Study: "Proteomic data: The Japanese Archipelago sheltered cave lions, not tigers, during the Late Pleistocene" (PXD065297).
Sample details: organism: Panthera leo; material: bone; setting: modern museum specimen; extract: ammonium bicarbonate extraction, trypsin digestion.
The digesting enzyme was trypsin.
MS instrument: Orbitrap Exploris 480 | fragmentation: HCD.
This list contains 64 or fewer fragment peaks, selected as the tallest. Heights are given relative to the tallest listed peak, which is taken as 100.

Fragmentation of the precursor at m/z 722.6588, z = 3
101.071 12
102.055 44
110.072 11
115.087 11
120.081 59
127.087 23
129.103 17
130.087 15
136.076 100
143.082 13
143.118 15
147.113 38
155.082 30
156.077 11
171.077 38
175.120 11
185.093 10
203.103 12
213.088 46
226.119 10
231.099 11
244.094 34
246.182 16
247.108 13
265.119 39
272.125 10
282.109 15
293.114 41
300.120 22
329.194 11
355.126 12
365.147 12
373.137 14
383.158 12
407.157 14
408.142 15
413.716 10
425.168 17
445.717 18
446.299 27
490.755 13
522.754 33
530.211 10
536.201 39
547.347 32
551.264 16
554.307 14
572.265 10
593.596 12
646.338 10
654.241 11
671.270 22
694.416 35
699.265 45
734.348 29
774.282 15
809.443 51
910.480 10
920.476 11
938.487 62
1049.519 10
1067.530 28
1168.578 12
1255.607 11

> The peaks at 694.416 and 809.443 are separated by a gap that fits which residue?
Delta = 115.027; match: aspartate (D) (residue mass 115.027).

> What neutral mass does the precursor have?
The value is 2164.955 Da, the product of (m/z − 1.00728) and 3.

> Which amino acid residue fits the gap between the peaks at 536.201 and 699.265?
The spacing of 163.064 matches tyrosine (Y), whose residue mass is 163.063.

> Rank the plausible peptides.
YEDQYPDSTEEDFTSLVK
Posterior probability: 90%

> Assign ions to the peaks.
147.113 -> y1, 246.182 -> y2, 446.299 -> y4, 547.347 -> y5, 694.416 -> y6, 809.443 -> y7, 938.487 -> y8, 1067.530 -> y9, 1168.578 -> y10, 1255.607 -> y11, 734.348 -> y13^2, 293.114 -> b2, 408.142 -> b3, 536.201 -> b4, 699.265 -> b5, 129.103 -> y1-H2O, 130.087 -> y1-NH3, 920.476 -> y8-H2O, 1049.519 -> y9-H2O, 265.119 -> a2, 671.270 -> a5, 185.093 -> internal PD-CO, 203.103 -> internal TE-CO, 213.088 -> internal PD, 231.099 -> internal TE, 244.094 -> internal DQ, 282.109 -> internal PDS-H2O, 300.120 -> internal PDS, 355.126 -> internal EDQ-H2O, 373.137 -> internal EDQ, 407.157 -> internal DQY, 530.211 -> internal PDSTE, 101.071 -> imm Q, 102.055 -> imm E, 120.081 -> imm F, 136.076 -> imm Y